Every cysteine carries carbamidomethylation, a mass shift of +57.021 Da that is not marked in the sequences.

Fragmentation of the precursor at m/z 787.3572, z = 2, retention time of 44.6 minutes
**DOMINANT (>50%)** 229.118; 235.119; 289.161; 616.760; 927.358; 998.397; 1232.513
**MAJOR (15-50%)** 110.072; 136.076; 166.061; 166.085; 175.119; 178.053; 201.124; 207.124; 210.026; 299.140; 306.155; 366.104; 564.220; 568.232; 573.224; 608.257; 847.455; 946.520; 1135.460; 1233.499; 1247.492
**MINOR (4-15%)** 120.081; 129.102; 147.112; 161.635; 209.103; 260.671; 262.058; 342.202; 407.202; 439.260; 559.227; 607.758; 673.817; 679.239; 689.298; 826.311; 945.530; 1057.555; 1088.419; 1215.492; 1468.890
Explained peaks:
imm. H: 110.07
imm. F: 120.08
y1: 175.12
a2: 201.12
PH-CO internal: 207.12
HA internal: 209.10
b2: 229.12
PH internal: 235.12
y2: 289.16
PHA internal: 306.16
b3: 342.20
PHAT internal: 407.20
b4: 439.26
y9-H2O++: 559.23
y4: 564.22
y9++: 568.23
y10-H2O++: 607.76
y10++: 616.76
y5: 679.24
y6: 826.31
y7: 927.36
y8: 998.40
y9: 1135.46
y10-NH3: 1215.49
y10: 1232.51
Proposed peptides: {"DLLPHATFDCDNR": 0.99}
Calculated monoisotopic mass: 1572.6991 Da; Mass error: +0.5 ppm; Neutral mass: 1572.700 Da

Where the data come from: The digest was prepared with trypsin. Instrument and fragmentation method: Q Exactive, HCD.